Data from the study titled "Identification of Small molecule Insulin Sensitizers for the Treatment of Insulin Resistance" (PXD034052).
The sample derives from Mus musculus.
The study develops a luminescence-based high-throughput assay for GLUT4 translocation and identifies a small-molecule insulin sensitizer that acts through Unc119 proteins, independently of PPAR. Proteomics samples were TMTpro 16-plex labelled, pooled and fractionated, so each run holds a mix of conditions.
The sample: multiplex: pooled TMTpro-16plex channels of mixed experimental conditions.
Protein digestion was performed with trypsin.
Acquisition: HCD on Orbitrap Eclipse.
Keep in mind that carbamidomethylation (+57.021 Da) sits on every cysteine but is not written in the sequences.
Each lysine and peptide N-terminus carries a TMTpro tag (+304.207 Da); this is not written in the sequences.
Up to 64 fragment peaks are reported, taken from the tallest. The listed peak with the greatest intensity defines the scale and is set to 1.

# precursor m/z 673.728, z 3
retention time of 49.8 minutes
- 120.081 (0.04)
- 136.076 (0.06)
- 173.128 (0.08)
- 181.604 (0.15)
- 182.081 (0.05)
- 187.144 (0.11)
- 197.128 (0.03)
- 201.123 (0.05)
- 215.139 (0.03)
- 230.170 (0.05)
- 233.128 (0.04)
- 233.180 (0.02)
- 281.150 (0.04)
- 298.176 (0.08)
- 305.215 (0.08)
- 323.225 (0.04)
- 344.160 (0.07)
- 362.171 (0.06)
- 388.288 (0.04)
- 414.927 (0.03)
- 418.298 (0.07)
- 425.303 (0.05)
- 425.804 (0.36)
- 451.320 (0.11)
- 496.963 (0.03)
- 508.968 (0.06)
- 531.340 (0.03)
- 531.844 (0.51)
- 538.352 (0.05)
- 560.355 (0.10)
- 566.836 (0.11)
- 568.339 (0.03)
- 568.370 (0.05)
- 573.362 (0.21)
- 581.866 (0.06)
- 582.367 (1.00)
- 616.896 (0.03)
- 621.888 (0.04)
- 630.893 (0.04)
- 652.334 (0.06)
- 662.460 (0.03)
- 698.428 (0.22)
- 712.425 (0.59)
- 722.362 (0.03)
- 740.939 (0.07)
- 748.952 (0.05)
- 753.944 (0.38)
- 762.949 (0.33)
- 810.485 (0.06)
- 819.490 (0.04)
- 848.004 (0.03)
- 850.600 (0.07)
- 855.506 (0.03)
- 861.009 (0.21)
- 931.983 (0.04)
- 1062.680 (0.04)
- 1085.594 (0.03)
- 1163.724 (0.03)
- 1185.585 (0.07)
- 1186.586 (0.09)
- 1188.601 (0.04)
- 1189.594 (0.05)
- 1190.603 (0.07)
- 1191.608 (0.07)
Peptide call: LKPDTPYTITVY
Posterior probability: 99%
Modified residues: only the fixed ones; Backbone bonds with an ion: 10 of 11; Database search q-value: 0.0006; Species: Mus musculus; Peptide ends: one end was not made by the enzyme
Identified fragments: [(582.367, "b5^2"), (712.425, "b7^2"), (531.844, "b4^2"), (753.944, "b8-H2O^2"), (425.804, "b2^2"), (762.949, "b8^2"), (861.009, "b10-H2O^2"), (573.362, "b5-H2O^2"), (187.144, "internal-TI-CO"), (305.215, "intact tag"), (173.128, "internal-TV-CO"), (418.298, "b1"), (344.160, "internal-TPY-H2O"), (850.600, "b2"), (136.076, "imm. Y"), (810.485, "b9-H2O^2"), (362.171, "internal-TPY"), (201.123, "internal-TV"), (182.081, "y1"), (819.490, "b9^2"), (281.150, "y2"), (621.888, "b6-H2O^2"), (1062.680, "b4"), (630.893, "b6^2"), (197.128, "internal-TI-H2O"), (1163.724, "b5"), (215.139, "internal-TI")]